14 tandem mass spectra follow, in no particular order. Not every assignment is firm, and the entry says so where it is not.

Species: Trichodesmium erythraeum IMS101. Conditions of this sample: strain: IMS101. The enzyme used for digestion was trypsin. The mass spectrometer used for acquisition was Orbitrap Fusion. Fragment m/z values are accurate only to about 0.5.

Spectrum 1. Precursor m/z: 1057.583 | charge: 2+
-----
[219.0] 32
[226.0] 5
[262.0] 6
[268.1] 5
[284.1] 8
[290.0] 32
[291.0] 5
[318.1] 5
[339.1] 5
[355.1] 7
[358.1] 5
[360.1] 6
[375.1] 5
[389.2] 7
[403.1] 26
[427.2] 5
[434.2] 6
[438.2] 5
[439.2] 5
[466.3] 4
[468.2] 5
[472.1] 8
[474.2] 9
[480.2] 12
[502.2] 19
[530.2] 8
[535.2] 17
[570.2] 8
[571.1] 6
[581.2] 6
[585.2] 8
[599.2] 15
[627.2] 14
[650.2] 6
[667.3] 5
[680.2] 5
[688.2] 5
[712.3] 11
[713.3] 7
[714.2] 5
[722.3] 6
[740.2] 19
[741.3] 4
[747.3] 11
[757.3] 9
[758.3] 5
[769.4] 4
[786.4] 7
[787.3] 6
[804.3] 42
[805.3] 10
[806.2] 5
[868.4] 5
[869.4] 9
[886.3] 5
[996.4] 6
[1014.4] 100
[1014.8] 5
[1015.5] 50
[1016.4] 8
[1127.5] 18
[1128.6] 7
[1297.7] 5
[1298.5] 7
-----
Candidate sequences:
  M[Oxidation]AALVSLDGLIPLGPDFLQK [almost certain, 99%]
Peaks accounted for: y4 = 535.2, y5 = 650.2, y6 = 747.3, y7 = 804.3, y9 = 1014.4, y10 = 1127.5, y12 = 1297.7, b2 = 219.0, b3 = 290.0, b4 = 403.1, b5 = 502.2, y7-H2O = 786.4, y9-H2O = 996.4, a3 = 262.0, a4 = 375.1, a5 = 474.2, y7 iso1 = 805.3, y10 iso1 = 1128.6

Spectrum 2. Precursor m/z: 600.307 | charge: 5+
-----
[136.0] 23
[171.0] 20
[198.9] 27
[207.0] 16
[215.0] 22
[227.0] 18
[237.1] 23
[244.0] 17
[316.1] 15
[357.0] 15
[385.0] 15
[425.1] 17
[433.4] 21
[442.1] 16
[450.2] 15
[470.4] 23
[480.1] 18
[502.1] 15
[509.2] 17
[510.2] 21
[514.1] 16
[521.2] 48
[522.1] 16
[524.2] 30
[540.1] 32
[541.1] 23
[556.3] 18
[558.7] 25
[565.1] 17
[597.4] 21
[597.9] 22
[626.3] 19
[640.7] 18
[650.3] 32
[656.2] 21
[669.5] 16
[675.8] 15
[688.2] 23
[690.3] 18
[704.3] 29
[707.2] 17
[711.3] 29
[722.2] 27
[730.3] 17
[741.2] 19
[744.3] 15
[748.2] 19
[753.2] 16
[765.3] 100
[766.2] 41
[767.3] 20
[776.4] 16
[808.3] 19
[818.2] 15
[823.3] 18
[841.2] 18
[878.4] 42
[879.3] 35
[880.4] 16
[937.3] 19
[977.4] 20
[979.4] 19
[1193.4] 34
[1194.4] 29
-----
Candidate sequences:
  QSVNELSFNVHTHPTLSEVLDEAFKR [highly likely, 90%]
Peaks accounted for: y3 = 450.2, y4 = 521.2, y5 = 650.3, y6 = 765.3, y7 = 878.4, y8 = 977.4, y10 = 1193.4, b5-H2O = 540.1, b7-NH3 = 741.2, a7 = 730.3, y4 iso1 = 522.1, y6 iso1 = 766.2, y10 iso1 = 1194.4

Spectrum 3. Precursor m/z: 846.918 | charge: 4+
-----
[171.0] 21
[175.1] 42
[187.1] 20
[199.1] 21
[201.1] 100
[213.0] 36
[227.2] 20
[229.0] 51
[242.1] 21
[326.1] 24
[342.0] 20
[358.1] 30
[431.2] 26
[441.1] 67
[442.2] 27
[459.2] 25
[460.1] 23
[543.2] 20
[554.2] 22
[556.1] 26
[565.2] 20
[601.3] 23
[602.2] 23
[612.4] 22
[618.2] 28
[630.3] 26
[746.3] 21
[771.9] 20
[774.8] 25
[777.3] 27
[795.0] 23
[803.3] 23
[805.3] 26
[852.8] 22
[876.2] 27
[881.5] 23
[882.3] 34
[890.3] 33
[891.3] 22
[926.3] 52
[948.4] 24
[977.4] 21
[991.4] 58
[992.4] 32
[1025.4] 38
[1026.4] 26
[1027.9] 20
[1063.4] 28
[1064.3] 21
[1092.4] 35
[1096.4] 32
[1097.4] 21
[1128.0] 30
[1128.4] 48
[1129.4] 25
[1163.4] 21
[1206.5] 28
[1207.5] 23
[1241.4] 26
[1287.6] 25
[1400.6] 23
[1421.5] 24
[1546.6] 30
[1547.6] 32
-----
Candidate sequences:
  DLETIGLAC[Carbamidomethyl]SAAETGHLVFGTLHTNSAAGTVDR [almost certain, 99%]
Peaks accounted for: y1 = 175.1, y6 = 618.2, y9 = 890.3, y10 = 991.4, y11 = 1128.4, y12 = 1241.4, y15 = 1546.6, y18 2+ = 948.4, y19 2+ = 977.4, y20 2+ = 1027.9, y21 2+ = 1092.4, y22 2+ = 1128.0, y23 2+ = 1163.4, y24 2+ = 1206.5, b2 = 229.0, b3 = 358.1, b4 = 459.2, b4-H2O = 441.1, b5-H2O = 554.2, a2 = 201.1, b4-H2O iso1 = 442.2, y9 iso1 = 891.3, y10 iso1 = 992.4, y11 iso1 = 1129.4

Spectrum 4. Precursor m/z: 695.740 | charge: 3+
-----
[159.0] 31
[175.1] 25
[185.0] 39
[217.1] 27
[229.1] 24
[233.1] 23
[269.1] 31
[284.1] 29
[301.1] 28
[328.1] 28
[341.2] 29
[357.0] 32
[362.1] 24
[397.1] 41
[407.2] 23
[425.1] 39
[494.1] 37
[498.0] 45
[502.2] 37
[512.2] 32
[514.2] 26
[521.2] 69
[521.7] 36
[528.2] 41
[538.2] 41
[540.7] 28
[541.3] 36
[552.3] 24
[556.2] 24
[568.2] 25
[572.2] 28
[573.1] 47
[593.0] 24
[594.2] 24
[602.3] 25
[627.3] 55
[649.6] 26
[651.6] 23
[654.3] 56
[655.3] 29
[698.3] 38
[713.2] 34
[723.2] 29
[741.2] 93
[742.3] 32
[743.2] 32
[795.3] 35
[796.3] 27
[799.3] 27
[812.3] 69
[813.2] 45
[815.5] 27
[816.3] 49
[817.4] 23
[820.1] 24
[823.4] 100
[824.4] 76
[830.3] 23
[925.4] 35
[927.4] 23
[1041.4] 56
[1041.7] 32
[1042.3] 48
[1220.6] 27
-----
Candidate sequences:
  LAVEQIVIPNGQPVELLPR [highly likely, 90%]
Peaks accounted for: y1 = 175.1, y5 = 627.3, y7 = 823.4, b2 = 185.0, b3 = 284.1, b5 = 541.3, b6 = 654.3, b11 2+ = 568.2, b6 iso1 = 655.3

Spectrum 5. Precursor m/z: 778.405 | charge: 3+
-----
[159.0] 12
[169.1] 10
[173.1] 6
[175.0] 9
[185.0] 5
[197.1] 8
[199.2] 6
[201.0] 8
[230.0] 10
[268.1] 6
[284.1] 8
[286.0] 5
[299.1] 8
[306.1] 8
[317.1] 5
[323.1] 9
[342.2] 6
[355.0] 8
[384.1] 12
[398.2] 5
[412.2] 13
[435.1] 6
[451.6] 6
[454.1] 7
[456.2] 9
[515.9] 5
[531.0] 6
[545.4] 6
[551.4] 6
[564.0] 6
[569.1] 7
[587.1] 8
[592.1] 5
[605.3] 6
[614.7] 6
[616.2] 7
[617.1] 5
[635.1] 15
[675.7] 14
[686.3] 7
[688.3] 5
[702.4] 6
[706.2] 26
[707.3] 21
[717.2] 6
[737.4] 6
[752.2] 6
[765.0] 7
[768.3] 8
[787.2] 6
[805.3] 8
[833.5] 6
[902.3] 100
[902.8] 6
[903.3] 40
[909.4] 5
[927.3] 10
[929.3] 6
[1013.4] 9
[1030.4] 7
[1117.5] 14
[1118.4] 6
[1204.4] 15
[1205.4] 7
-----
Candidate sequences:
  SAASILTSLTALSSQPVAAEEMR [almost certain, 99%]
Peaks accounted for: y1 = 175.0, y2 = 306.1, y3 = 435.1, y5 = 635.1, y6 = 706.2, y7 = 805.3, y8 = 902.3, y9 = 1030.4, y10 = 1117.5, y11 = 1204.4, b2 = 159.0, b3 = 230.0, b4 = 317.1, y6-H2O = 688.3, y7-H2O = 787.2, y9-NH3 = 1013.4, b4-H2O = 299.1, b5-H2O = 412.2, y10 iso1 = 1118.4, y11 iso1 = 1205.4

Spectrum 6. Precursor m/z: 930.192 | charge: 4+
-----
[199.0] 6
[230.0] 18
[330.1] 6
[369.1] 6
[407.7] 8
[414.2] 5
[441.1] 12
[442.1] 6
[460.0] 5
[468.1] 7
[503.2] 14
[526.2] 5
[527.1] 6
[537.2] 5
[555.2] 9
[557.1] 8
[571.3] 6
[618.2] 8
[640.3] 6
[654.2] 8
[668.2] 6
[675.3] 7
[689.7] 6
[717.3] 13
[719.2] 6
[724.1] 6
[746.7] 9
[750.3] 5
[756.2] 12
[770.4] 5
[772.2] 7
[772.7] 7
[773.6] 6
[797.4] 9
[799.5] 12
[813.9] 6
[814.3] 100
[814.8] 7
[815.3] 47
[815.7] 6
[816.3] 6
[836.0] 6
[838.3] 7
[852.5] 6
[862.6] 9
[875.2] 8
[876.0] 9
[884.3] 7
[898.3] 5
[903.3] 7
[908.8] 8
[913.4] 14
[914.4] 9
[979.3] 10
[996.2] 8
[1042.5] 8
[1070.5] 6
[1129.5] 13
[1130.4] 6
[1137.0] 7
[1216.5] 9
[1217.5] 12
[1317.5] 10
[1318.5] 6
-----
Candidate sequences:
  TQTQTDVEAEKSPEIQADVDSQTSSEVPVDENLK [highly likely, 90%]
Peaks accounted for: y4 = 503.2, y5 = 618.2, y6 = 717.3, y7 = 814.3, y7 2+ = 407.7, y8 = 913.4, y9 = 1042.5, y10 = 1129.5, y11 = 1216.5, y12 = 1317.5, b2 = 230.0, b6 = 675.3, b8 = 903.3, b14 2+ = 772.7, b21 2+ = 1137.0, y7-NH3 = 797.4, b4-H2O = 441.1, a8 = 875.2, y8 iso1 = 914.4, y10 iso1 = 1130.4

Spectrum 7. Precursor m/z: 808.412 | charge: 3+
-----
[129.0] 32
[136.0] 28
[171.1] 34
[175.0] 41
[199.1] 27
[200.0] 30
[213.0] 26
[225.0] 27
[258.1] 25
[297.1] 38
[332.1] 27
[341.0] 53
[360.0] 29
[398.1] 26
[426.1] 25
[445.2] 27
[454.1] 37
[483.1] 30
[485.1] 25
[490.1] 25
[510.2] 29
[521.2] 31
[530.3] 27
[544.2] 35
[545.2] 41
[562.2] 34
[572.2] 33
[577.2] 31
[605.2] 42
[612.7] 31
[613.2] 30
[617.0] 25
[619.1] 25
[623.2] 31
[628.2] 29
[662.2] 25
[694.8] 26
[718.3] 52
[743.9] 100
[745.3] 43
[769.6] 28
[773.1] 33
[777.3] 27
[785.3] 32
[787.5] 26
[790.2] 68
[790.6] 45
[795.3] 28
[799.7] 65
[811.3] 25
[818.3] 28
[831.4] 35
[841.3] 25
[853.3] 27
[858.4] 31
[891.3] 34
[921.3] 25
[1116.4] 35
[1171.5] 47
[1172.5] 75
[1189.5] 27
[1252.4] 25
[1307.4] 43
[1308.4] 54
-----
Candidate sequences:
  AKDYM[Oxidation]DKGDLVPDQLILDMVK [highly likely, 90%]
Peaks accounted for: y5 = 605.2, y6 = 718.3, y7 = 831.4, y10 = 1171.5, y15 3+ = 562.2, b2 = 200.0, b10 2+ = 577.2, b11 = 1252.4, b15 2+ = 853.3, y1-H2O = 129.0, b3-H2O = 297.1, y6 2+ or y3-NH3 = 360.0, imm. Y = 136.0

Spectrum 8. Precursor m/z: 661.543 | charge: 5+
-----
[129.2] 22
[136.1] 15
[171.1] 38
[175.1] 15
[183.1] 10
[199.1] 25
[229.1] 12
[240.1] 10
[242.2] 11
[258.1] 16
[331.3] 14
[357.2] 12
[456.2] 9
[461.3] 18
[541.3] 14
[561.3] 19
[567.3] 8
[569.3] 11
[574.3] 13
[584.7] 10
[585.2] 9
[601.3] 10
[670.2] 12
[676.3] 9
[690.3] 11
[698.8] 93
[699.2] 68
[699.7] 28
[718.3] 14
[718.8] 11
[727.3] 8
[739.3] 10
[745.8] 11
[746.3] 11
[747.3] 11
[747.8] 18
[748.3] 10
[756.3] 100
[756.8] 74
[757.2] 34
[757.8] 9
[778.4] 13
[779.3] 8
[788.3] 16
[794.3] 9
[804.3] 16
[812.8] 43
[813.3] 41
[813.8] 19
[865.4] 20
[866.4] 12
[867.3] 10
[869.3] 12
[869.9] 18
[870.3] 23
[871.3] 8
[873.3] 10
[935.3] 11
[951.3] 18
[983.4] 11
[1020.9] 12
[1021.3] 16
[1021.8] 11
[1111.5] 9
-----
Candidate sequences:
  VVEQLKPLLDKGDMIIDGGNSLYEDTERR [almost certain, 99%]
Peaks accounted for: y1 = 175.1, y2 = 331.3, y4 = 561.3, y5 = 676.3, y12 2+ = 698.8, y14 2+ = 812.8, y15 2+ = 869.3, y16 2+ = 935.3, y18 2+ = 1021.3, b2 = 199.1, b4 = 456.2, b5 = 569.3, b7 = 794.3, y6-NH3 = 788.3, a2 = 171.1, y8 2+ or a5 = 541.3, y13 2+ or y20-H2O 3+ = 756.3, b18 2+ or y17-H2O 2+ = 983.4, imm. Y = 136.1

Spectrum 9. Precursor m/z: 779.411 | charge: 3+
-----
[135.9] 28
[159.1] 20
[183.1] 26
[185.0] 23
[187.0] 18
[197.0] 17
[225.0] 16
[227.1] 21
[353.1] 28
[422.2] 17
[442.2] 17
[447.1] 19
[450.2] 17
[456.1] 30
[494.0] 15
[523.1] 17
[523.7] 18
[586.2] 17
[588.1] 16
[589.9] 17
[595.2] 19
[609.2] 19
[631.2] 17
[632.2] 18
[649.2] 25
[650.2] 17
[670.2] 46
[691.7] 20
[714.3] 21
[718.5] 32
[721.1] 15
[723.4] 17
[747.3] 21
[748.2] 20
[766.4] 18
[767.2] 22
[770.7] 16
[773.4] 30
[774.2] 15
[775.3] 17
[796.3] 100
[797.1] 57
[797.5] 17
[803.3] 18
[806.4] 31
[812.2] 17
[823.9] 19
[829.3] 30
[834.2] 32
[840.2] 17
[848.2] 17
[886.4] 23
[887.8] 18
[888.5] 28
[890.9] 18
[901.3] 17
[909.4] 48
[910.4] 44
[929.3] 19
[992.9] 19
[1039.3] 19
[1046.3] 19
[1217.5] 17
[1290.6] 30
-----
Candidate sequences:
  [Gln->pyro-Glu]-QIQPIKDVITGNHLFNIC[Carbamidomethyl]SR [almost certain, 99%]
Peaks accounted for: y5 = 649.2, y6 = 796.3, y7 = 909.4, y8 = 1046.3, y8 2+ = 523.7, y10 = 1217.5, y10 2+ = 609.2, y14 2+ = 823.9, b2 = 225.0, b3 = 353.1, b4 = 450.2, b7 = 806.4, b12 = 1290.6, b13 2+ = 714.3, b16 2+ = 901.3, y5-H2O = 631.2, y5-NH3 = 632.2, a2 = 197.0, y3 or a4 = 422.2, parent-H2O 3+ = 773.4, y6 iso1 = 797.1

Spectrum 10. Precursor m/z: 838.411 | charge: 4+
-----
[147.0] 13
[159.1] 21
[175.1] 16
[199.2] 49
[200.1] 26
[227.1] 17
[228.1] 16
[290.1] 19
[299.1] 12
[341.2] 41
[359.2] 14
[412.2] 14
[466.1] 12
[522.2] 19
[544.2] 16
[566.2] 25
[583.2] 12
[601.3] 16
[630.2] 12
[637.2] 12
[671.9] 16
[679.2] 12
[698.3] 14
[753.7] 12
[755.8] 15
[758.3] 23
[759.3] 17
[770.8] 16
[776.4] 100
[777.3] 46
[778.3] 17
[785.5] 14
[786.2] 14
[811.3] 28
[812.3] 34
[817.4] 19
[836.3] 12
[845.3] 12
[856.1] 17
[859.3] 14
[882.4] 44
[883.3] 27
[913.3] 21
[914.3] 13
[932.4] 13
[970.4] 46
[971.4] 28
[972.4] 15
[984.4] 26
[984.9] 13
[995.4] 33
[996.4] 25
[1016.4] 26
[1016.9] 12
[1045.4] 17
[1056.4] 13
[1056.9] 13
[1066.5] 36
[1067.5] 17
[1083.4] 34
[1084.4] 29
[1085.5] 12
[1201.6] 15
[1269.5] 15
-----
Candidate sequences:
  LINLAAAEGHPSAVM[Oxidation]DMSFANQALAC[Carbamidomethyl]EYLVK [about even, 45%]
  LINLAAAEGHPSAVMDM[Oxidation]SFANQALAC[Carbamidomethyl]EYLVK [about even, 40%]
The site of the modification is ambiguous.
Peaks accounted for for the first candidate: y1 = 147.0, y3 = 359.2, y4 = 522.2, y6 = 811.3, y7 = 882.4, y8 = 995.4, y9 = 1066.5, b2 = 227.1, b3 = 341.2, b11 2+ = 544.2, a2 = 199.2, y7 iso1 = 883.3, y8 iso1 = 996.4, y9 iso1 = 1067.5

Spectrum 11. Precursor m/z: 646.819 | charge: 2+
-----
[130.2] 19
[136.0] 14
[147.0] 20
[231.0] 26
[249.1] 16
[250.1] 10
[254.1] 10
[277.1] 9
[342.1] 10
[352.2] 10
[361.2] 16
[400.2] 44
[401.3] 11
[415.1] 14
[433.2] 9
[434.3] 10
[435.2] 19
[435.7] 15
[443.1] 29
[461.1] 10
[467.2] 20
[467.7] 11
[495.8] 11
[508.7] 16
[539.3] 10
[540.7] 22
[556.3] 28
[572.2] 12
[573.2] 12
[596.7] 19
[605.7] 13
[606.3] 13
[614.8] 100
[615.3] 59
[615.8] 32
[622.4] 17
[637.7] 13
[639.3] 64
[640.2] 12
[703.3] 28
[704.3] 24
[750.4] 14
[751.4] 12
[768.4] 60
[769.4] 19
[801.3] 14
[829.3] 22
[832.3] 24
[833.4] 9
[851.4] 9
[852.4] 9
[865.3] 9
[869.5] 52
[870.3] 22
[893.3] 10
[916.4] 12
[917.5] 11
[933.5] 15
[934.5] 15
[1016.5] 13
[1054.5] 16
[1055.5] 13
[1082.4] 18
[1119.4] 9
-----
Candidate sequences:
  [Gln->pyro-Glu]-QTFTEM[Oxidation]RPGVK [almost certain, 99%]
Peaks accounted for: y1 = 147.0, y4 = 400.2, y5 = 556.3, y6 = 703.3, y6 2+ = 352.2, y7 = 832.3, y8 = 933.5, y8 2+ = 467.2, y9 2+ = 540.7, b4 = 461.1, b7 = 893.3, y5-NH3 = 539.3, y8-NH3 = 916.4, b3-H2O = 342.1, b4-H2O = 443.1, b5-H2O = 572.2, a4 = 433.2, a7 = 865.3, parent-H2O 2+ = 637.7, y4 iso1 = 401.3, y7 iso1 = 833.4

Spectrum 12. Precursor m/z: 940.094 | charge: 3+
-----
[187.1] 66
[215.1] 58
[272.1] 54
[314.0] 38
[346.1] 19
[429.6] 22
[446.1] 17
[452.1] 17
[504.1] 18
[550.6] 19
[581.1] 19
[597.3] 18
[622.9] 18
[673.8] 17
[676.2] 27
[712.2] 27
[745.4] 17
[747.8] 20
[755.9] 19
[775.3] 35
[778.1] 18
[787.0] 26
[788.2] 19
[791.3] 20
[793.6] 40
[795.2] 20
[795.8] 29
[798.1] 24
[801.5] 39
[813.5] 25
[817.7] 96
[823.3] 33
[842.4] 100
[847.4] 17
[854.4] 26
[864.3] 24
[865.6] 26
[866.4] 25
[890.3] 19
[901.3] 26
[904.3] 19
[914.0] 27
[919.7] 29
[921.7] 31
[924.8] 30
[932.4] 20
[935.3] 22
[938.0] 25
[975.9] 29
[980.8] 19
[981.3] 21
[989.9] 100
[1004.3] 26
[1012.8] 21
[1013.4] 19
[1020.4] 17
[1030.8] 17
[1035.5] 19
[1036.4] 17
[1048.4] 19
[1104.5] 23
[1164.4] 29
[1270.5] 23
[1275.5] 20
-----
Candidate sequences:
  TLVLSTDPAHSLADSFDM[Oxidation]EM[Oxidation]SHEPR [highly likely, 90%]
Peaks accounted for: y2 = 272.1, y7 = 901.3, y8 = 1048.4, y21 3+ = 798.1, b2 = 215.1, b3 = 314.0, b10 = 1035.5, b6-H2O = 597.3, b11-H2O = 1104.5, a2 = 187.1

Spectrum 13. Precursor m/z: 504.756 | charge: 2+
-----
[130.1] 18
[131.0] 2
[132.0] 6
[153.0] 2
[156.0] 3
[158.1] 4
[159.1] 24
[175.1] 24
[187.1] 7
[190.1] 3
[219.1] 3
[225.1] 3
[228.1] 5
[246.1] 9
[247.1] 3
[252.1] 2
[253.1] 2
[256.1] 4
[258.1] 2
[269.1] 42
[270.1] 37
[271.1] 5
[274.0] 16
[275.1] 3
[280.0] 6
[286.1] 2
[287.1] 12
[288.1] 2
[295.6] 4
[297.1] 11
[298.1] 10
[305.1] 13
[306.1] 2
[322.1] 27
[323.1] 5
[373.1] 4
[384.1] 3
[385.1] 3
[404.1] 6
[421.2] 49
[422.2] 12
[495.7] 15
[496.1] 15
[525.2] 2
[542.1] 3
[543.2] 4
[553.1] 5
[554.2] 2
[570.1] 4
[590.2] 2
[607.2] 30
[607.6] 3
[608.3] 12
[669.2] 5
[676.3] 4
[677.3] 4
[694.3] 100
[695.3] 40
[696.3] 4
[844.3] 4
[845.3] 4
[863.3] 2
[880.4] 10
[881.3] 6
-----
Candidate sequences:
  QWSWVFR [almost certain, 99%]
Peaks accounted for: y1 = 175.1, y2 = 322.1, y3 = 421.2, y4 = 607.2, y5 = 694.3, y6 = 880.4, y1-NH3 = 158.1, y2-NH3 = 305.1, y3-NH3 = 404.1, y4-NH3 = 590.2, y5-H2O = 676.3, y5-NH3 = 677.3, y6-NH3 = 863.3, b2-H2O = 297.1, b3-H2O = 384.1, b4-H2O = 570.1, b5-H2O = 669.2, a2 = 287.1, parent-H2O 2+ = 495.7, imm. W = 159.1, y3 iso1 = 422.2, y5 iso1 = 695.3, y6 iso1 = 881.3

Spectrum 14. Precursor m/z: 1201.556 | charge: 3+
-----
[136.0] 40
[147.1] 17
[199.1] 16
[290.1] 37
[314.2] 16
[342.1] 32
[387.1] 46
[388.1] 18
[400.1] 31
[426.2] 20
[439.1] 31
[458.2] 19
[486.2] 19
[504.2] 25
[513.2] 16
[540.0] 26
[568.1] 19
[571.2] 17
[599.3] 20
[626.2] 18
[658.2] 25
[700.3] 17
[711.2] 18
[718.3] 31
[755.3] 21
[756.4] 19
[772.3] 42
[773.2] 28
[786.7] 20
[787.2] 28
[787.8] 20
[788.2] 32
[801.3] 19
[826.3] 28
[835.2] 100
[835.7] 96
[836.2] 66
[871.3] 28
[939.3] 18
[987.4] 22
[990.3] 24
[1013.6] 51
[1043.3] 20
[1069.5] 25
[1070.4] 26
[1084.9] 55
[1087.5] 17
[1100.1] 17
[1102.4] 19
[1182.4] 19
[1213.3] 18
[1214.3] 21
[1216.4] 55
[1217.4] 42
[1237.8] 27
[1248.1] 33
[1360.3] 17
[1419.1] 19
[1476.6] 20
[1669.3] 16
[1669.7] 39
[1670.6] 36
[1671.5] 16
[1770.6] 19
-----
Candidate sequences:
  LIDGQVEAENFPGYSVITPPEDEDSQNSNFYK [highly likely, 90%]
Peaks accounted for: y1 = 147.1, y4 = 571.2, y5 = 658.2, y6 = 772.3, y6 2+ = 387.1, y8 = 987.4, y9 = 1102.4, y13 2+ = 786.7, y14 = 1669.7, y14 2+ = 835.2, y15 = 1770.6, b3 = 342.1, b6 = 626.2, b7 = 755.3, b8 = 826.3, b10 = 1069.5, b11 = 1216.4, y3-H2O = 439.1, y10-H2O = 1213.3, y10-NH3 = 1214.3, a2 = 199.1, a3 = 314.2, imm. Y = 136.0, b11 iso1 = 1217.4, y14 iso1 = 1670.6